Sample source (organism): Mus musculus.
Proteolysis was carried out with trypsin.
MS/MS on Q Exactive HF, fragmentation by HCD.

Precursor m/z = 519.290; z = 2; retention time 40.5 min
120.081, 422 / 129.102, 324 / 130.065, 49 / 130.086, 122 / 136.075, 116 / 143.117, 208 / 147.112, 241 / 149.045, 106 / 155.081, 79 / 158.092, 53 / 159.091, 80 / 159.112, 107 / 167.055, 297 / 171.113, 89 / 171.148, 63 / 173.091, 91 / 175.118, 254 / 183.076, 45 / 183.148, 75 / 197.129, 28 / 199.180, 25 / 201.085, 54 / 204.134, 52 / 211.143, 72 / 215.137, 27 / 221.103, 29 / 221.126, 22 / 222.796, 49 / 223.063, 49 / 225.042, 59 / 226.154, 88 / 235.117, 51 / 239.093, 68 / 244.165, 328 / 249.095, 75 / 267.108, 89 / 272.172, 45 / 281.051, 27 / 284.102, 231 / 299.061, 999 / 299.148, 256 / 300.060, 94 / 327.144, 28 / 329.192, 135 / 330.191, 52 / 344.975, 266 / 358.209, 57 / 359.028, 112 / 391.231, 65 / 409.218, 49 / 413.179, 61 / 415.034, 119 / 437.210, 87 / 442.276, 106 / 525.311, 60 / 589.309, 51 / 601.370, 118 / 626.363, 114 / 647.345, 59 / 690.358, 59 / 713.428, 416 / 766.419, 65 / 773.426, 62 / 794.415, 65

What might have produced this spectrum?
#1 GLEHPLFPK | very strong, 99%

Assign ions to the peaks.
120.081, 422 Imm-F / 129.102, 324 y1-H2O / 130.065, 49 n/a / 130.086, 122 y1-NH3 / 136.075, 116 n/a / 143.117, 208 a2 / 147.112, 241 y1 / 149.045, 106 n/a / 155.081, 79 n/a / 158.092, 53 n/a / 159.091, 80 n/a / 159.112, 107 n/a / 167.055, 297 n/a / 171.113, 89 b2 / 171.148, 63 n/a / 173.091, 91 n/a / 175.118, 254 n/a / 183.076, 45 n/a / 183.148, 75 n/a / 197.129, 28 n/a / 199.180, 25 n/a / 201.085, 54 n/a / 204.134, 52 n/a / 211.143, 72 n/a / 215.137, 27 n/a / 221.103, 29 n/a / 221.126, 22 n/a / 222.796, 49 n/a / 223.063, 49 n/a / 225.042, 59 n/a / 226.154, 88 y2-H2O / 235.117, 51 n/a / 239.093, 68 n/a / 244.165, 328 y2 / 249.095, 75 n/a / 267.108, 89 n/a / 272.172, 45 n/a / 281.051, 27 n/a / 284.102, 231 n/a / 299.061, 999 n/a / 299.148, 256 n/a / 300.060, 94 n/a / 327.144, 28 n/a / 329.192, 135 n/a / 330.191, 52 n/a / 344.975, 266 n/a / 358.209, 57 int(PLF) / 359.028, 112 n/a / 391.231, 65 y3 / 409.218, 49 a4 / 413.179, 61 n/a / 415.034, 119 n/a / 437.210, 87 b4 / 442.276, 106 n/a / 525.311, 60 n/a / 589.309, 51 n/a / 601.370, 118 y5 / 626.363, 114 n/a / 647.345, 59 b6 / 690.358, 59 n/a / 713.428, 416 n/a / 766.419, 65 a7 / 773.426, 62 n/a / 794.415, 65 b7

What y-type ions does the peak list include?
y1, y2, y3 and y5.

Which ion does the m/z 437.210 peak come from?
m/z 437.210 is labelled b4, which refers to the first 4 residues (GLEH), charge 1+.